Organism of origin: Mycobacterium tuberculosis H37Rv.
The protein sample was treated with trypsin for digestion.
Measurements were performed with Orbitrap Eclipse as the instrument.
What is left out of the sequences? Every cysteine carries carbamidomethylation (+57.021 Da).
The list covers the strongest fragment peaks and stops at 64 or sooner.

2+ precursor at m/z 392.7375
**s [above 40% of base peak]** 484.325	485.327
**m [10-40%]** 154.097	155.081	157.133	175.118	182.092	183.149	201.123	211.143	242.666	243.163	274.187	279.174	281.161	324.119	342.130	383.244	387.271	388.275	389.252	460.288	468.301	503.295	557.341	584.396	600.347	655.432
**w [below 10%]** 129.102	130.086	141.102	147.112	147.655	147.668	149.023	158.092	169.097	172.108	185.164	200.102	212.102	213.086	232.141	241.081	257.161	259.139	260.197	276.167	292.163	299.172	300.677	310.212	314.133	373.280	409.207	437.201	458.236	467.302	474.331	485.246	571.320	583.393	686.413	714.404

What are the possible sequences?
ALPNLTR [0.99]

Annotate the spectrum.
175.118: y1, 600.347: y5, 503.295: y4, 389.252: y3, 157.133: a2, 300.677: y5 2+, 158.092: y1-NH3, 292.163: y5-NH3 2+, 276.167: y2, 259.139: y2-NH3
Likely also present: QAVPLVR (2+), giving 200.102: b2, 274.187: y2, 299.172: b3, 387.271: y3, 484.325: y4, 583.393: y5